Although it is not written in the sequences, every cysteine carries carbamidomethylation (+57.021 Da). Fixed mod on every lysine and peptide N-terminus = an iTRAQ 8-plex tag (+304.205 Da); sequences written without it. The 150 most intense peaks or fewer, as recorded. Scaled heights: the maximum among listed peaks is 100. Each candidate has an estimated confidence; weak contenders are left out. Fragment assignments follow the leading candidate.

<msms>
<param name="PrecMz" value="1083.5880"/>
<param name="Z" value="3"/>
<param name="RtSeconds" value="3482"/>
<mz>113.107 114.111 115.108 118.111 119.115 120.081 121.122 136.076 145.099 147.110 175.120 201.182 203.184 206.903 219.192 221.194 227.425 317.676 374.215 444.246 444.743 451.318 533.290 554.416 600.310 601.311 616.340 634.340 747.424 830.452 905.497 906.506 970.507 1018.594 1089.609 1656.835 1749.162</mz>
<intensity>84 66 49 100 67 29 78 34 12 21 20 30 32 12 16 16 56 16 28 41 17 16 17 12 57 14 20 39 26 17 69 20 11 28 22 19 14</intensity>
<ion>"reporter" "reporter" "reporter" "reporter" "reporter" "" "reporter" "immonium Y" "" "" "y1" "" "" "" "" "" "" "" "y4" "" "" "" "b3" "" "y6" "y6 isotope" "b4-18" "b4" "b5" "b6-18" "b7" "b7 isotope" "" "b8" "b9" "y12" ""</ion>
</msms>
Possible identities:
  GGNTLTGLALNYIFENSFKPEAGAR (0.90)
Formula: C132[13C]14H230N38[15N]2O43
Calculated mass: 3247.7451 Da
Error: -0.9 ppm
Explained intensity: 71%
Cleavages seen: 10 of 24
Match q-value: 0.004
Neutral mass: 3247.742 Da
Order not shown by the fragments: G1-N3, T6-G7, L10-I13, F14-K19, P20-E21, A22-A24

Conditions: Taxonomy: Capra hircus. Experimental condition: strain: Anhui white goat; material: ovary; itraq mix: prepubertal and pubertal ovaries. The protease used was trypsin. The instrument used was Q Exactive HF.